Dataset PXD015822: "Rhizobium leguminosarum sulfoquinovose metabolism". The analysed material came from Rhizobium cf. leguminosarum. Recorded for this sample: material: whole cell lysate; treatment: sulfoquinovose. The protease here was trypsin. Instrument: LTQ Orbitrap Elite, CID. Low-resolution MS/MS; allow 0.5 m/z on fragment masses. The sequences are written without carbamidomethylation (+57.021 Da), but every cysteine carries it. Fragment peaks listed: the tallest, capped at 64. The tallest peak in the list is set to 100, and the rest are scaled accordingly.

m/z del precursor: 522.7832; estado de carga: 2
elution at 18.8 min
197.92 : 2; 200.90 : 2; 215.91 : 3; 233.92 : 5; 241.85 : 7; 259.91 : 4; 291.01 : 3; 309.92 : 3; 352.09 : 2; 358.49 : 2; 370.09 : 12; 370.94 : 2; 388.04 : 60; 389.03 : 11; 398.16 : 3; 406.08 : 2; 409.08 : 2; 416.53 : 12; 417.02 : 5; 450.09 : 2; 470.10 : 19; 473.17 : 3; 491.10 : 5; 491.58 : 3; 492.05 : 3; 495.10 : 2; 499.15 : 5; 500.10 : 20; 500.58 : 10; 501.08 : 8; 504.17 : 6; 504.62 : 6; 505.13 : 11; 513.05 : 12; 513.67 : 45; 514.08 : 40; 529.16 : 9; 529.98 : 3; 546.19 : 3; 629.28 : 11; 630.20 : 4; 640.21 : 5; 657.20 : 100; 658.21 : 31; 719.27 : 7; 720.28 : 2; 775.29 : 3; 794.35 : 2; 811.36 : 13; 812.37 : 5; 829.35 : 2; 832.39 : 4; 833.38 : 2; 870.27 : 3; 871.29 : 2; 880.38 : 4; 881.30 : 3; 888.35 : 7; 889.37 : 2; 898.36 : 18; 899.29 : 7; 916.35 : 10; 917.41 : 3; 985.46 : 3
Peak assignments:
| m/z | ion |
|---|---|
| 291.01 | y3 |
| 388.04 | y4 |
| 775.29 | y8 |
| 888.35 | y9 |
| 398.16 | b4 |
| 529.16 | b5 |
| 657.20 | b6 |
| 811.36 | b8 |
| 898.36 | b9 |
| 499.15 | y5-17 |
| 640.21 | b6-17 |
| 794.35 | b8-17 |
| 880.38 | b9-18 |
| 370.09 | y4-18 or a4 |
| 629.28 | a6 or y6-18 |
| 513.67 | precursor-18^2 |
| 389.03 | y4+i |
| 529.98 | b5+i |
| 658.21 | b6+i |
| 812.37 | b8+i |
| 889.37 | y9+i |
| 899.29 | b9+i |
Best hit: RIGAMQPGSK 0.99
Chemical formula: C43H77N15O13S; Calculated monoisotopic mass: 1043.5546 Da; Precursor error: -2.6 ppm; Intensity explained: 59%; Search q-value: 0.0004; Measured neutral mass: 1043.552 Da